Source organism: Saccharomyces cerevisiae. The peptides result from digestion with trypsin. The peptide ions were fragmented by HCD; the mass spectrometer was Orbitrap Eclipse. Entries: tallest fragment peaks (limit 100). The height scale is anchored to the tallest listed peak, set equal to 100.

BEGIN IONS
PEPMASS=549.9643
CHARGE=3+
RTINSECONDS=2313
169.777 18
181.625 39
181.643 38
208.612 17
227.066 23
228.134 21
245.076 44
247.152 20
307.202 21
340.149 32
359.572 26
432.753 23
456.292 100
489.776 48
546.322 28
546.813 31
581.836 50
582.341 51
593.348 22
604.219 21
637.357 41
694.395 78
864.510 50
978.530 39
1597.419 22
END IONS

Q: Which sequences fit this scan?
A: EDLQALNGITHPAIR
How sure: very high

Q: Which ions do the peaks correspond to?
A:
227.066 → b2-H2O
228.134 → internal LN
245.076 → b2
340.149 → b3-H2O
432.753 → y8 2+
456.292 → y4
489.776 → y9 2+
546.322 → y10 2+
581.836 → y11 2+
582.341 → y11 2+ isotope
593.348 → y5
637.357 → y12-NH3 2+
694.395 → y6
864.510 → y8

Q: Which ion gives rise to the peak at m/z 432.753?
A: The signal at m/z 432.753 is annotated y8 2+: the last 8 residues (GITHPAIR), charge 2+.

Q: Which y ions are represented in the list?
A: y4, y5, y6, y8, y9, y10 and y11.

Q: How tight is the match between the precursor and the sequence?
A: Error -1.8 ppm vs. calculated m/z 549.9653.

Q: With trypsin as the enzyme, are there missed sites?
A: None were missed.